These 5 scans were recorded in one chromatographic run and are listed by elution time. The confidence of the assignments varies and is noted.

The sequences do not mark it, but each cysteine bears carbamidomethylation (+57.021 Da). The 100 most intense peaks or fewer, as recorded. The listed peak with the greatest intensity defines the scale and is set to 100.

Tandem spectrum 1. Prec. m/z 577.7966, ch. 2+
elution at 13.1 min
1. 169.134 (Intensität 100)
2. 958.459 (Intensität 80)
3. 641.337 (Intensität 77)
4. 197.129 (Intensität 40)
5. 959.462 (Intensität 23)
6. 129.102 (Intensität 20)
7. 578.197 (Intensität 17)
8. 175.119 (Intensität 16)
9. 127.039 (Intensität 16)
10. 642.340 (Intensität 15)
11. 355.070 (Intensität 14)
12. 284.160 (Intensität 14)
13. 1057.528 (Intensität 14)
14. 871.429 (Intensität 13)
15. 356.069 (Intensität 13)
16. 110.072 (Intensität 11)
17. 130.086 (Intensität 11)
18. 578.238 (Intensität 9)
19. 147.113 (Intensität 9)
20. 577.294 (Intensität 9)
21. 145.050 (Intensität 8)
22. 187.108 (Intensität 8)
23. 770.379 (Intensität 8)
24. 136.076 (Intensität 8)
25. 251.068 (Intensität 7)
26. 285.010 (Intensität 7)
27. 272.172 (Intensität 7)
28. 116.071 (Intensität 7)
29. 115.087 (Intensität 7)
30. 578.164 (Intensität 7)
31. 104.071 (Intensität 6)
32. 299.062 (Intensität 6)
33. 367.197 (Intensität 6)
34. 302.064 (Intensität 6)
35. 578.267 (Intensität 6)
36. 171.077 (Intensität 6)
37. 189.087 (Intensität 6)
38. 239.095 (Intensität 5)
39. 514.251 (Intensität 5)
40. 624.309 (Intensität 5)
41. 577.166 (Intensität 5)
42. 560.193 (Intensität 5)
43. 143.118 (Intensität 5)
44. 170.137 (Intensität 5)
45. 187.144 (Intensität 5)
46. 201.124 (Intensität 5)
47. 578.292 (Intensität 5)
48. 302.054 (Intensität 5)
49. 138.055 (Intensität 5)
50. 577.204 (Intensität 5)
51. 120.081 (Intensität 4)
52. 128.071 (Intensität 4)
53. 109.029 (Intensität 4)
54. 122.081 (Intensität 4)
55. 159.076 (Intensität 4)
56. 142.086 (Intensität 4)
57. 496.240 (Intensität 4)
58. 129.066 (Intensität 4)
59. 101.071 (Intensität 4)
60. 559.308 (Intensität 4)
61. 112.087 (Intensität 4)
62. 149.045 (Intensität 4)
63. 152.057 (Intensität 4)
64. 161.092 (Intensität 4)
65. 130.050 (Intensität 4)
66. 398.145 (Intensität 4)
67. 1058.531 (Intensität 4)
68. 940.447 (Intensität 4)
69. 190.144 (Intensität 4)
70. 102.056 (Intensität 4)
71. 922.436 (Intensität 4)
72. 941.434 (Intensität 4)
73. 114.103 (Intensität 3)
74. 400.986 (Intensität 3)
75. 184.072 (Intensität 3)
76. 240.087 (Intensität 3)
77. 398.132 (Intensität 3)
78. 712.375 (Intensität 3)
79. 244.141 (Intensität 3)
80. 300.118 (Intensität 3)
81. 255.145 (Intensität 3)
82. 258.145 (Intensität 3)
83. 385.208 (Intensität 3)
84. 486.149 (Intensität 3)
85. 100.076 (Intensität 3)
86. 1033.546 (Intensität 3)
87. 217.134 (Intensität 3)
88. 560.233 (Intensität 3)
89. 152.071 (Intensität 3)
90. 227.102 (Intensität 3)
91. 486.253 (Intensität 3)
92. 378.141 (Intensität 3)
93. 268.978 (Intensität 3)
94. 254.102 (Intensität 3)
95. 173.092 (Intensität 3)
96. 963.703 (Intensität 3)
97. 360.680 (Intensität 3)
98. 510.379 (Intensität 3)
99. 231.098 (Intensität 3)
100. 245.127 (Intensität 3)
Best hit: PVSTEPGNTPR (confidence 99%)
Peak annotations: 169.134 [a2], 958.459 [y9], 641.337 [y6], 197.129 [b2], 959.462 [y9 isotope], 175.119 [y1], 642.340 [y6 isotope], 284.160 [b3], 1057.528 [y10], 871.429 [y8], 187.108 [internal VS], 770.379 [y7], 272.172 [y2], 367.197 [b4-H2O], 171.077 [internal ST-H2O], 189.087 [internal ST], 514.251 [b5], 624.309 [y6-NH3], 170.137 [a2 isotope], 496.240 [b5-H2O], 112.087 [Imm-R-NH3], 161.092 [internal ST-CO], 1058.531 [y10 isotope], 940.447 [y9-H2O], 102.056 [Imm-E], 941.434 [y9-NH3], 255.145 [y2-NH3], 385.208 [b4], 227.102 [internal EP], 486.253 [a5], 231.098 [internal TE]

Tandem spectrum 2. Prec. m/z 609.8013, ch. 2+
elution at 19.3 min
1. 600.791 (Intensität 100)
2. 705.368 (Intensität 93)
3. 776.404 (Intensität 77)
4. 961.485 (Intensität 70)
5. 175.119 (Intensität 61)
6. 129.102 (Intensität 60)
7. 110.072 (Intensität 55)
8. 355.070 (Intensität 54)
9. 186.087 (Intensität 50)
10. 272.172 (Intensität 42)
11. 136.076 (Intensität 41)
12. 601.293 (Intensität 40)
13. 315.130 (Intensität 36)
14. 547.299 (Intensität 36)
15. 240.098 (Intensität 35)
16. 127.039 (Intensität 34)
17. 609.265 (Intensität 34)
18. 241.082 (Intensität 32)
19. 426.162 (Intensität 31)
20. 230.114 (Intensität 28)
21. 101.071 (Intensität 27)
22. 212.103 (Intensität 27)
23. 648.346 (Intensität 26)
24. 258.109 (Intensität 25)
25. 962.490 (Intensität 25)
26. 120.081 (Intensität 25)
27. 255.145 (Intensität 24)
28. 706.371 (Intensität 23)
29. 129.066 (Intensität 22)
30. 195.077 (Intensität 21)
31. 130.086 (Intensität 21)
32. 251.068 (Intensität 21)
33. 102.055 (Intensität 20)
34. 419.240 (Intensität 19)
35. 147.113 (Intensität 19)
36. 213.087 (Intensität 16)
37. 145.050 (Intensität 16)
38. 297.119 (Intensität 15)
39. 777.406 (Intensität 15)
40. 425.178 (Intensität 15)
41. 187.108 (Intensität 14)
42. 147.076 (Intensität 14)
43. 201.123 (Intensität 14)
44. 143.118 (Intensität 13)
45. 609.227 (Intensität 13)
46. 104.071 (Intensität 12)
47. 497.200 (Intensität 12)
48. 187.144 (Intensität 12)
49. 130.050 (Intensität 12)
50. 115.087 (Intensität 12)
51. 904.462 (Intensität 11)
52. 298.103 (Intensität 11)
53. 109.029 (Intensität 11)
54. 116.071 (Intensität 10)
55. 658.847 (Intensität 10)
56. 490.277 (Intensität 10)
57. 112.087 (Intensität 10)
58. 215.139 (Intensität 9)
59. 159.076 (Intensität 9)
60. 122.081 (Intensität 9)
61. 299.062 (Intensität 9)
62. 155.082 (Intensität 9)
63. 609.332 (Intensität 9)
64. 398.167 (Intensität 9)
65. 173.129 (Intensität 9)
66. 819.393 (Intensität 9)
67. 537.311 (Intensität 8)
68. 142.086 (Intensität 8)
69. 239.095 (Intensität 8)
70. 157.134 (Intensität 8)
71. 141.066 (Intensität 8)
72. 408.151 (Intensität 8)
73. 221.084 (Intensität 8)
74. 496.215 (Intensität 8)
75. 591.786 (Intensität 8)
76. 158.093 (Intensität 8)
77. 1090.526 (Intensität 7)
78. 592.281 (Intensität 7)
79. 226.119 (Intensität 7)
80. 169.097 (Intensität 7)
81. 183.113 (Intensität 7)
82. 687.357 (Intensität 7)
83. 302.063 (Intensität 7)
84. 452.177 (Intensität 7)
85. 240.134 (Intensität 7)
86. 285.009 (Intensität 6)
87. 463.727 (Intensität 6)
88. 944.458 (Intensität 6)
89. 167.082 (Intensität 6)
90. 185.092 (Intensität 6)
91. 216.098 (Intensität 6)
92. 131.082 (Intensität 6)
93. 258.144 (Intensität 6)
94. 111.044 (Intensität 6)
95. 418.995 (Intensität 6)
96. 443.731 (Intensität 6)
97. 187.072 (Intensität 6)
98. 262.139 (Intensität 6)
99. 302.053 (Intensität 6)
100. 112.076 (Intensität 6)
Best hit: QEGQAGTGAFPR (confidence 99%)
Peak annotations: 600.791 [prec-H2O++], 705.368 [y7], 776.404 [y8], 961.485 [y10], 175.119 [y1], 186.087 [internal GQ], 272.172 [y2], 601.293 [prec-H2O++ isotope], 315.130 [b3], 547.299 [y5], 240.098 [b2-H2O], 241.082 [b2-NH3], 426.162 [b4-NH3], 230.114 [a2], 101.071 [a1], 648.346 [y6], 258.109 [b2], 962.490 [y10 isotope], 120.081 [Imm-F], 255.145 [y2-NH3], 706.371 [y7 isotope], 129.066 [internal AG], 102.055 [Imm-E], 419.240 [y3], 297.119 [b3-H2O], 777.406 [y8 isotope], 425.178 [b4-H2O], 497.200 [b5-NH3], 904.462 [y9], 298.103 [b3-NH3], 490.277 [y4], 112.087 [Imm-R-NH3], 159.076 [internal GT], 141.066 [internal GT-H2O], 496.215 [b5-H2O], 158.093 [y1-NH3], 1090.526 [y11], 687.357 [y7-H2O], 944.458 [y10-NH3], 216.098 [internal GTG], 131.082 [internal GT-CO], 443.731 [y9-H2O++], 187.072 [internal EG]

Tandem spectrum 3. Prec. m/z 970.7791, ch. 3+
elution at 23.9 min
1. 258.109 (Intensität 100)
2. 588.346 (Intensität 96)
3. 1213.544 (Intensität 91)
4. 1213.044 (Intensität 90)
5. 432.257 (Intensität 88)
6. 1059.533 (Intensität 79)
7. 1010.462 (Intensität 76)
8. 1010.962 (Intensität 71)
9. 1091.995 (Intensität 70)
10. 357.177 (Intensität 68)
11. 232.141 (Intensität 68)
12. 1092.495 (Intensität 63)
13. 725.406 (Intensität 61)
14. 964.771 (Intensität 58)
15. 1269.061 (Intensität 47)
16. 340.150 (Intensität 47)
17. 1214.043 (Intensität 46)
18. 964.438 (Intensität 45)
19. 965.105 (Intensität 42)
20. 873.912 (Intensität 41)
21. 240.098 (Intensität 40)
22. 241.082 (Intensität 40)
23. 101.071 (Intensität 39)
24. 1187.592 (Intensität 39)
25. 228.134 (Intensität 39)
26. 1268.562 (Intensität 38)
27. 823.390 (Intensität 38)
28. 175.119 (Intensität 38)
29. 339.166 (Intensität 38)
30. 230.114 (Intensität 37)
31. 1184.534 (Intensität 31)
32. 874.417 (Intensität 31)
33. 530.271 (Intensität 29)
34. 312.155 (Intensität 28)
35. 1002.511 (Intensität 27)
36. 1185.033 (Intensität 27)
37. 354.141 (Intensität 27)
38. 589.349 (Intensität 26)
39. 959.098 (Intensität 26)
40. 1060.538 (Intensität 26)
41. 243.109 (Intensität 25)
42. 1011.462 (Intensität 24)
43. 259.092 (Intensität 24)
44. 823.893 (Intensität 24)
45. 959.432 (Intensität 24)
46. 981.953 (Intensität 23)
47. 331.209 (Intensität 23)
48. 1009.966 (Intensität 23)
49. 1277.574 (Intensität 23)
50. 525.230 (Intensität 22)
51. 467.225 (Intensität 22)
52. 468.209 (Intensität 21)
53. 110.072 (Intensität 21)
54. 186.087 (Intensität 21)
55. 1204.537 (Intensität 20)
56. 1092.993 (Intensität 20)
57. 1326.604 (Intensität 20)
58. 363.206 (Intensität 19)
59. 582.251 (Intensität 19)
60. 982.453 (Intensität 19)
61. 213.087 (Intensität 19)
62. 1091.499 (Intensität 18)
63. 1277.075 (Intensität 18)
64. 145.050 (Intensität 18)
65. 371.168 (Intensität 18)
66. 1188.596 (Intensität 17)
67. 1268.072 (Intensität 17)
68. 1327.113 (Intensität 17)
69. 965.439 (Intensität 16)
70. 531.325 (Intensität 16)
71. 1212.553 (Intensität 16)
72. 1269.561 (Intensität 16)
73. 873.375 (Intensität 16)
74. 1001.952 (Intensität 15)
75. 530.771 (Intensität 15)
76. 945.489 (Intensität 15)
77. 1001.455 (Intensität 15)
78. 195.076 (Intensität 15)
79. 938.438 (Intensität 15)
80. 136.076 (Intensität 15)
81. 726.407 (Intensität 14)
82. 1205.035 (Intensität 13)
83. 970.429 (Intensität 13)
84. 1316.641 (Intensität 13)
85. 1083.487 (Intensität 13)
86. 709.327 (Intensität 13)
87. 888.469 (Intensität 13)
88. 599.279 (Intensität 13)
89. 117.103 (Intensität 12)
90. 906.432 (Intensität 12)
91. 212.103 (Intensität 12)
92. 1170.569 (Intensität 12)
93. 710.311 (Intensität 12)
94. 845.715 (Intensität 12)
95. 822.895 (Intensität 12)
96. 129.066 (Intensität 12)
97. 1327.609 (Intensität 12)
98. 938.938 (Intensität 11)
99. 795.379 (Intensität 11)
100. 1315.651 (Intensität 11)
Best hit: QEVQGGQYGSETGGSQQ(+0.98)QGGGYHGVTVGR selected as M+1 (confidence 90%)
Peak annotations: 258.109 [b2], 588.346 [y6], 1213.544 [y25++ isotope], 1213.044 [y25++], 432.257 [y4], 1059.533 [y11], 1010.462 [y21++], 1010.962 [y21++ isotope], 1091.995 [y22++], 357.177 [b3], 232.141 [y2], 1092.495 [y22++ isotope], 725.406 [y7], 964.771 [prec-H2O+++ isotope], 1269.061 [y26-NH3++ isotope], 340.150 [b3-NH3], 1214.043 [y25++ 2nd isotope], 964.438 [prec-H2O+++], 965.105 [prec-H2O+++ 2nd isotope], 873.912 [y18++], 240.098 [b2-H2O], 241.082 [b2-NH3], 101.071 [a1], 1187.592 [y12], 228.134 [internal VQ], 1268.562 [y26-NH3++], 823.390 [y17++], 175.119 [y1], 339.166 [b3-H2O], 230.114 [a2], 1184.534 [y24++], 874.417 [y18++ isotope], 530.271 [y11++], 1002.511 [y10], 1185.033 [y24++ isotope], 589.349 [y6 isotope], 1060.538 [y11 isotope], 243.109 [internal QGG], 1011.462 [y21++ 2nd isotope], 823.893 [y17++ isotope], 981.953 [y20++], 331.209 [y3], 1277.574 [y26++ isotope], 525.230 [b5-NH3], 467.225 [b4-H2O], 468.209 [b4-NH3], 110.072 [Imm-H], 186.087 [internal QG], 1204.537 [y25-NH3++], 1092.993 [y22++ 2nd isotope], 1326.604 [y27++], 363.206 [y7++], 582.251 [b6-NH3], 982.453 [y20++ isotope], 1277.075 [y26++], 371.168 [internal QGGQ], 1188.596 [y12 isotope], 1268.072 [y26-H2O++], 1327.113 [y27++ isotope], 965.439 [prec-H2O+++ 3rd isotope], 531.325 [y5], 1269.561 [y26-NH3++ 2nd isotope], 873.375 [b8-NH3], 1001.952 [y21-H2O++ isotope], 530.771 [y11++ isotope], 945.489 [y9], 1001.455 [y21-H2O++], 938.438 [y19++], 136.076 [Imm-Y], 726.407 [y7 isotope], 1205.035 [y25-NH3++ isotope], 1316.641 [y13], 709.327 [b7-H2O], 888.469 [y8], 599.279 [b6], 1170.569 [y12-NH3], 710.311 [b7-NH3], 1327.609 [y27++ 2nd isotope], 938.938 [y19++ isotope]

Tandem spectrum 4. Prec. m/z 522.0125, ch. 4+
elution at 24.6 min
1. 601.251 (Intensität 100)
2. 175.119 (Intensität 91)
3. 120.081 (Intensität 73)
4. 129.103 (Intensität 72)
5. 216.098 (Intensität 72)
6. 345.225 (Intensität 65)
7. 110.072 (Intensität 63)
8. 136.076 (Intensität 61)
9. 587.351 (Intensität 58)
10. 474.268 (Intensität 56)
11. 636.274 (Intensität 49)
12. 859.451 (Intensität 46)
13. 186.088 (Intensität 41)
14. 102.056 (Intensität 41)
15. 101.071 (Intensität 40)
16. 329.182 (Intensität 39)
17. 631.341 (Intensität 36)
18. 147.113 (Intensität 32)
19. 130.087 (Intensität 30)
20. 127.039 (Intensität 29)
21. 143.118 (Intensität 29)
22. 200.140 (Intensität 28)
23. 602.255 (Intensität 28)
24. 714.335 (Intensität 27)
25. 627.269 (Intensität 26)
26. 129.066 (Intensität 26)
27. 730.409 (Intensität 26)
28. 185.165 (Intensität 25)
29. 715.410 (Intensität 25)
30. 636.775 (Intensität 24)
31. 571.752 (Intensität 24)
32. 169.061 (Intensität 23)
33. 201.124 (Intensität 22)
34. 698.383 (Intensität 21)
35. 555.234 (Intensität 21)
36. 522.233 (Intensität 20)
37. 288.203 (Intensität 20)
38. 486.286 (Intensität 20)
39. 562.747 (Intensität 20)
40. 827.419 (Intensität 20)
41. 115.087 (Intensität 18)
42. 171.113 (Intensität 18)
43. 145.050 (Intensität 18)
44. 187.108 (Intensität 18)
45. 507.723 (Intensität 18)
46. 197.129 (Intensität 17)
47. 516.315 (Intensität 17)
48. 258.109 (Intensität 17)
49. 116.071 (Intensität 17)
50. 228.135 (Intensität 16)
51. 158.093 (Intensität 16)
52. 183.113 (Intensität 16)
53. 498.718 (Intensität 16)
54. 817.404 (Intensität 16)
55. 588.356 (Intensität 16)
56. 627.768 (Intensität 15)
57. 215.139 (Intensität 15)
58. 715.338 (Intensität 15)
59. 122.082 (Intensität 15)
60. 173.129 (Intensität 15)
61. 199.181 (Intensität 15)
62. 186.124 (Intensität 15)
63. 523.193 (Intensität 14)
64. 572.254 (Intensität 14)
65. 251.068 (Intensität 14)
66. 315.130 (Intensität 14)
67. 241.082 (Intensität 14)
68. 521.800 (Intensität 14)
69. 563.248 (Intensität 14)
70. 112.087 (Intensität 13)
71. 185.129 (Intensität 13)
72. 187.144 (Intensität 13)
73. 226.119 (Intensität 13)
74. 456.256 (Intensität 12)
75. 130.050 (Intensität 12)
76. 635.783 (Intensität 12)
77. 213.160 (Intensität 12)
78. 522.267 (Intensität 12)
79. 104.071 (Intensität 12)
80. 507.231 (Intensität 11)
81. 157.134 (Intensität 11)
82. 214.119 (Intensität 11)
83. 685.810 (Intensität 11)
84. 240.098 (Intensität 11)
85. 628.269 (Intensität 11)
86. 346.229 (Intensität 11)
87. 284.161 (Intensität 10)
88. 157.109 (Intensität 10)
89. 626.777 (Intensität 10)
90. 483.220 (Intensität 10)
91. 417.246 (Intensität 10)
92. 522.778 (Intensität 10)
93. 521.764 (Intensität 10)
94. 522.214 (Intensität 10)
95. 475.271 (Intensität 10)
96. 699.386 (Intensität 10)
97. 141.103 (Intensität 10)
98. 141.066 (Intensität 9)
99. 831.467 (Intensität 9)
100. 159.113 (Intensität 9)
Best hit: Q(+0.98)QQHHQ(+0.98)PQQEVQLEGLR (confidence 15%); QQ(+0.98)QHHQ(+0.98)PQQEVQLEGLR (confidence 15%); QQ(+0.98)QHHQPQ(+0.98)QEVQLEGLR (confidence 15%); QQ(+0.98)QHHQPQQ(+0.98)EVQLEGLR (confidence 10%)
Peak annotations, taking the likeliest candidate: 175.119 [y1], 345.225 [y3], 110.072 [Imm-H], 587.351 [y5], 474.268 [y4], 636.274 [b10++], 102.056 [a1], 101.071 [Imm-Q], 627.269 [b10-H2O++], 715.410 [y6], 636.775 [b10++ isotope], 571.752 [b9++], 698.383 [y6-NH3], 288.203 [y2], 562.747 [b9-H2O++], 507.723 [b8++], 258.109 [b2], 158.093 [y1-NH3], 498.718 [b8-H2O++], 588.356 [y5 isotope], 627.768 [b10-H2O++ isotope], 572.254 [b9++ isotope], 241.082 [b2-NH3], 563.248 [b9-H2O++ isotope], 112.087 [Imm-R-NH3], 456.256 [y4-H2O], 685.810 [b11++], 240.098 [b2-H2O], 628.269 [b10-H2O++ 2nd isotope], 346.229 [y3 isotope], 157.109 [y1-H2O], 483.220 [internal Q(+0.98)PQQ], 475.271 [y4 isotope], 699.386 [y6-NH3 isotope]

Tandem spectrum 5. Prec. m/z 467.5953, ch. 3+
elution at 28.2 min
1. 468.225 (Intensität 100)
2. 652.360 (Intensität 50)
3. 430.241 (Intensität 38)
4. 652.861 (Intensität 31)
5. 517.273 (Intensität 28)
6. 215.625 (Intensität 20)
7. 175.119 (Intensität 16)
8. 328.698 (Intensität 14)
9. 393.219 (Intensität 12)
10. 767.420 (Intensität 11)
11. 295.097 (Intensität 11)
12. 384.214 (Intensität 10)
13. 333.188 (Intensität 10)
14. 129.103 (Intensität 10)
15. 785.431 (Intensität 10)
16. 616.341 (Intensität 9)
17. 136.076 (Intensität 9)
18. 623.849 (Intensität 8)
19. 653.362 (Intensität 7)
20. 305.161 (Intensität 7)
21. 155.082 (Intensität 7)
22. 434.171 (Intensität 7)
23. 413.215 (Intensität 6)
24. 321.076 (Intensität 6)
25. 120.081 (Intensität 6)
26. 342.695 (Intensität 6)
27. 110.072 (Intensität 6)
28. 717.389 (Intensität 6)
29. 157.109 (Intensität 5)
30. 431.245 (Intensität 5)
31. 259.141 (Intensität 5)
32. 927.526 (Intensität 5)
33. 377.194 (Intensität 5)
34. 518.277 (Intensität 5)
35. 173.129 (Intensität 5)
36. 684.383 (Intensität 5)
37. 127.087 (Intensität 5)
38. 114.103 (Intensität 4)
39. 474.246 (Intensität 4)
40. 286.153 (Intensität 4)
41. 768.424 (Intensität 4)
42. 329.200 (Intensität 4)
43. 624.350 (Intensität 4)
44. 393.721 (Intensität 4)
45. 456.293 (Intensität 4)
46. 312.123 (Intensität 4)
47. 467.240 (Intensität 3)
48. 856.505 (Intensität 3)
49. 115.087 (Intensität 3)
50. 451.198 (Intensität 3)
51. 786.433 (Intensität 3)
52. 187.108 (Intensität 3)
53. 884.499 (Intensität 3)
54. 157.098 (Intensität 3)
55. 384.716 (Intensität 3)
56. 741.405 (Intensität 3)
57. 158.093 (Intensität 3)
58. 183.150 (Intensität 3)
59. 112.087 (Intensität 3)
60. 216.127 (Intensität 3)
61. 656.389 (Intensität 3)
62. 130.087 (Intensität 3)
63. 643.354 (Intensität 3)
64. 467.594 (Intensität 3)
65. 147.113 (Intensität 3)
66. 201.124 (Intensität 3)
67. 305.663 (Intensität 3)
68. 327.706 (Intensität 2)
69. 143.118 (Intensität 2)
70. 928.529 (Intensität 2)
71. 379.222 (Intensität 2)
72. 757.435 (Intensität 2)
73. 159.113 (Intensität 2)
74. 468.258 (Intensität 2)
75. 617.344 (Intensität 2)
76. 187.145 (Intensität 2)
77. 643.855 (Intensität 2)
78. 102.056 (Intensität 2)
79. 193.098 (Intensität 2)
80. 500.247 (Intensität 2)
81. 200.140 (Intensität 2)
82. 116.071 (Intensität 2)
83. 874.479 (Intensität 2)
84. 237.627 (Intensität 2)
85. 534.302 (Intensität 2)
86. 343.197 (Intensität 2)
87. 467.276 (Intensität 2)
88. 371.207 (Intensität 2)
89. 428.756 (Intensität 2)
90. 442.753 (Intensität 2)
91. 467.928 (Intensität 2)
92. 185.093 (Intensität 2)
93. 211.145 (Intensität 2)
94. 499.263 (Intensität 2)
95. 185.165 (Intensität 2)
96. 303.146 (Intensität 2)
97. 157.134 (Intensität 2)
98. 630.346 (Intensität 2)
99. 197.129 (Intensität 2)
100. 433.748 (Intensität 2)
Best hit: PGYRPITVSPGTR (confidence 99%)
Peak annotations: 652.360 [y12++], 430.241 [y4], 652.861 [y12++ isotope], 517.273 [y5], 215.625 [y4++], 175.119 [y1], 393.219 [b7++], 767.420 [b7-H2O], 384.214 [b7-H2O++], 333.188 [y3], 785.431 [b7], 616.341 [y6], 136.076 [Imm-Y], 623.849 [y11++], 653.362 [y12++ 2nd isotope], 155.082 [b2], 413.215 [y4-NH3], 342.695 [b6++], 717.389 [y7], 157.109 [y1-H2O], 431.245 [y4 isotope], 259.141 [y5++], 927.526 [y9], 377.194 [internal GYR], 518.277 [y5 isotope], 173.129 [internal TV-CO], 684.383 [b6], 127.087 [a2], 474.246 [b4], 286.153 [b5++], 768.424 [b7-H2O isotope], 624.350 [y11++ isotope], 393.721 [b7++ isotope], 856.505 [a8], 786.433 [b7 isotope], 187.108 [internal VS], 884.499 [b8], 157.098 [internal SP-CO], 384.716 [b7-H2O++ isotope], 158.093 [y1-NH3], 183.150 [internal PI-CO], 112.087 [Imm-R-NH3], 216.127 [y4++ isotope], 656.389 [a6], 643.354 [y12-H2O++], 467.594 [prec+++], 201.124 [internal TV], 928.529 [y9 isotope], 757.435 [a7], 159.113 [internal VS-CO], 468.258 [prec+++ 2nd isotope], 617.344 [y6 isotope], 643.855 [y12-H2O++ isotope], 500.247 [y5-NH3], 237.627 [b4++], 343.197 [b6++ isotope], 442.753 [b8++], 467.928 [prec+++ isotope], 185.093 [internal SP], 211.145 [internal PI], 499.263 [y5-H2O], 433.748 [b8-H2O++]

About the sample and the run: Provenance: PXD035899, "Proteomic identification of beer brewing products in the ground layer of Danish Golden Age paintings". The sample: material: painting ground layer (canvas). For digestion, trypsin was used. The mass spectrometer used was Q Exactive HF, with HCD as the fragmentation method.